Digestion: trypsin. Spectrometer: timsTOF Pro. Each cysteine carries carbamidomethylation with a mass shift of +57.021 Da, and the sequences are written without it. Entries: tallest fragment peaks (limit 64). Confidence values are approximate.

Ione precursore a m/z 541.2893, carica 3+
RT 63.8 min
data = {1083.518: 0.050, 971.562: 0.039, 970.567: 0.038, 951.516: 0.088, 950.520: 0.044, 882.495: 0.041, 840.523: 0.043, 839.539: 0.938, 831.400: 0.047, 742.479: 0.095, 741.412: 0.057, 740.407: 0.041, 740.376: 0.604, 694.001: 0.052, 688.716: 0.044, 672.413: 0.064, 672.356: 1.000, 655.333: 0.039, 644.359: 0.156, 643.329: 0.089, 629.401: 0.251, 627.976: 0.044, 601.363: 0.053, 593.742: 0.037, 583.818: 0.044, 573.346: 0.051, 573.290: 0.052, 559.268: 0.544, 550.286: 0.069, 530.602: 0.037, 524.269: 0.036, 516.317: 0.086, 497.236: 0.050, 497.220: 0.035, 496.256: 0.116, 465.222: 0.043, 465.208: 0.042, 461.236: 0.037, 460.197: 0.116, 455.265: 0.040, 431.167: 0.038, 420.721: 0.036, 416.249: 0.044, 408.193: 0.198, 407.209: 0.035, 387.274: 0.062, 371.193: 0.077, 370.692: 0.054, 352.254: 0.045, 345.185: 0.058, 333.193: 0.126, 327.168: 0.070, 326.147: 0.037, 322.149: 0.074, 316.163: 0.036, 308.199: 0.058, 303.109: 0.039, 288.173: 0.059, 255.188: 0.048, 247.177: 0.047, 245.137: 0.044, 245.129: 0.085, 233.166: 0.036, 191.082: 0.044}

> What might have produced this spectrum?
  KTDVDIPLPFYWK: 0.99

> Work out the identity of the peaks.
PF internal 245.129; PLP internal 308.199; y2-NH3 316.163; b3-H2O 327.168; y2 333.193; y5²⁺ 370.692; PFY internal 408.193; PLPF internal 455.265; y3 496.256; FYW internal 497.220; b5 559.268; y4 643.329; a6 644.359; b6-NH3 655.333; b6 672.356; y5 740.376; b8 882.495; y7 950.520